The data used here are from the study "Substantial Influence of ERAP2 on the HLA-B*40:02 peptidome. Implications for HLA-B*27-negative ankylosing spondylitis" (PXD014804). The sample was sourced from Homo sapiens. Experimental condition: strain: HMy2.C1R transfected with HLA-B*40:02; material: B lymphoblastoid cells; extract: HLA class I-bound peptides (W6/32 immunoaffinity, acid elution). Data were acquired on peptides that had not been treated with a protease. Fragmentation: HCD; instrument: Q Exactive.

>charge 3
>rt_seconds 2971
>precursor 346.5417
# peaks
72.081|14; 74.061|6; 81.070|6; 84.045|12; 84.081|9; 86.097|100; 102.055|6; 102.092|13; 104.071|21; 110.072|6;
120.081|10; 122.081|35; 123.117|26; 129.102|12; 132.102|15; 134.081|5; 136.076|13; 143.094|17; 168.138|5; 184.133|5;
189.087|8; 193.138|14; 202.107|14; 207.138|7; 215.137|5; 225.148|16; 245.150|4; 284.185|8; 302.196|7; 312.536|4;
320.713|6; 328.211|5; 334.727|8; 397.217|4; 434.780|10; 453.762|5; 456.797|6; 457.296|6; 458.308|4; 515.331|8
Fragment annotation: y_1 at 132.102, b_8 2+ at 453.762, a_2 at 215.137, imm V at 72.081, imm E-H2O at 84.045, imm L/I at 86.097, imm E at 102.055, imm H at 110.072
Proposed peptide: LEAHRIVSI
Estimated confidence: 35%
Measured neutral mass: 1036.603 Da